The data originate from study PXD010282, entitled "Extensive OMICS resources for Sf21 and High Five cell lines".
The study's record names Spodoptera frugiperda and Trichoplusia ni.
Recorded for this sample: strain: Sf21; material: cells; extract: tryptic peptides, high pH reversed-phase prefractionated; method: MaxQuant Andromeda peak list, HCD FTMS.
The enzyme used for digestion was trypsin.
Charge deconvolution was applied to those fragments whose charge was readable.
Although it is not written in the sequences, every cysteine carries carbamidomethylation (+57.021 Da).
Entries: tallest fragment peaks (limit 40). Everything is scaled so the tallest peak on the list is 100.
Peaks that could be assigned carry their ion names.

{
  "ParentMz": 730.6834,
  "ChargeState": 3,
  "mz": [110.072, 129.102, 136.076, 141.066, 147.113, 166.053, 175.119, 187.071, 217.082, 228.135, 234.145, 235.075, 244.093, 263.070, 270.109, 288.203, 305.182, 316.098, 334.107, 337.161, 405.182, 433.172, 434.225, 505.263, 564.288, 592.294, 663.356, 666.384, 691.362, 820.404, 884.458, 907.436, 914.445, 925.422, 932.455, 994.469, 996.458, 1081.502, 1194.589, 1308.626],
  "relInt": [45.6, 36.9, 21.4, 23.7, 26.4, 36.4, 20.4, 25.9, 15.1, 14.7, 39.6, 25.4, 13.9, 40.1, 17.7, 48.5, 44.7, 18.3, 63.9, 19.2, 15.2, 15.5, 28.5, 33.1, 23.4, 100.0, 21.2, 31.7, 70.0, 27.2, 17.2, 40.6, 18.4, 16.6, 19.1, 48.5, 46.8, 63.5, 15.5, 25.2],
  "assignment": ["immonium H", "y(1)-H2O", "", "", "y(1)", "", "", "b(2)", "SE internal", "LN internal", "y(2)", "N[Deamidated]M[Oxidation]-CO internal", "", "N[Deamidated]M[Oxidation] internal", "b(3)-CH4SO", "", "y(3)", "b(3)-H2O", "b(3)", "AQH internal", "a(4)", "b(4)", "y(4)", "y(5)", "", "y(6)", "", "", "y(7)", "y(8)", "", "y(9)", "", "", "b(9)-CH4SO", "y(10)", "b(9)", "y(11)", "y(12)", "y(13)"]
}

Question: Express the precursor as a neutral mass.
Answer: With 1.00728 as the proton mass, (m/z − 1.00728) × 3 = 2189.028 Da.

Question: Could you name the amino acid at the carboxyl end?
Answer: The residue is lysine (K).

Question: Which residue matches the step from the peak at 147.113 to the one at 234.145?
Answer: The match is serine (S): gap 87.032, residue mass 87.032.

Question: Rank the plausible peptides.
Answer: AN[Deamidated]M[Oxidation]VAQHLNLSSSEVSAEASK, 0.98

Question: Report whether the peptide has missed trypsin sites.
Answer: None present.

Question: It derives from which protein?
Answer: SFRICE_006893 (SFRICE_006893, A0A2H1W798, Spodoptera frugiperda), residues 60 to 80.